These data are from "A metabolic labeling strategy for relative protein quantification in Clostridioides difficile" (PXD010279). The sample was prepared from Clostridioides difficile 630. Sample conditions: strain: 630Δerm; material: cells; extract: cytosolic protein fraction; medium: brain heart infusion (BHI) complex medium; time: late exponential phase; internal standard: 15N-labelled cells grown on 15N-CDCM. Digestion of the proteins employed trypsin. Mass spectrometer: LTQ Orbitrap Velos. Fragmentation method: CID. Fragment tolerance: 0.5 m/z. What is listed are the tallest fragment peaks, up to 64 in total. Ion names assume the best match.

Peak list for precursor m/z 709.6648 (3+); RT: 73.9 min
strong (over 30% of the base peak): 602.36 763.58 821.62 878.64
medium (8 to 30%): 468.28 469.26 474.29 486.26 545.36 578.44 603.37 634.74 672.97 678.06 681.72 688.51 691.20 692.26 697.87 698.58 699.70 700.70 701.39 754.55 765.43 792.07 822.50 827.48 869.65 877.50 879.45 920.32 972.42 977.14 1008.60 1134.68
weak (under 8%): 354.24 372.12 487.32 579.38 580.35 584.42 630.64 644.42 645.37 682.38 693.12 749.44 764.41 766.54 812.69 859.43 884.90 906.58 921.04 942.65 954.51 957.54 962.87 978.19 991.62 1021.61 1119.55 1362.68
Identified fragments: 474.29 = y4+, 545.36 = y5+, 602.36 = y6+, 765.43 = y7+, 1008.60 = y9+, 578.44 = y10++, 634.74 = y11++, 699.70 = y12++, 821.62 = y14++, 878.64 = y15++, 372.12 = b4+, 486.26 = b5+, 859.43 = b8+, 972.42 = b9+, 1119.55 = b10+, 1362.68 = b12+, 681.72 = b12++, 763.58 = b13++, 792.07 = b14++, 827.48 = b15++, 884.90 = b16++, 920.32 = b17++, 977.14 = b18++, 584.42 = y6-H2O+, 869.65 = y15-H2O++, 354.24 = b4-H2O+, 468.28 = b5-H2O+, 954.51 = b9-H2O+, 672.97 = b12-H2O++, 754.55 = b13-H2O++, 487.32 = b5+ isotope, 603.37 = y6+ isotope, 766.54 = y7+ isotope
ID: GNTVNPM(+15.99)ELFDQYGADALR (confidence 99%)
Modifications: oxidation on M7; Calculated mass: 2125.9739 Da; Precursor error: -0.6 ppm; Explained intensity: 68%; Protein: Isoleucine--tRNA ligase (ileS, Q182V2); Position in protein: 598-616; Taxon: Clostridioides difficile; Measured neutral mass: 2125.973 Da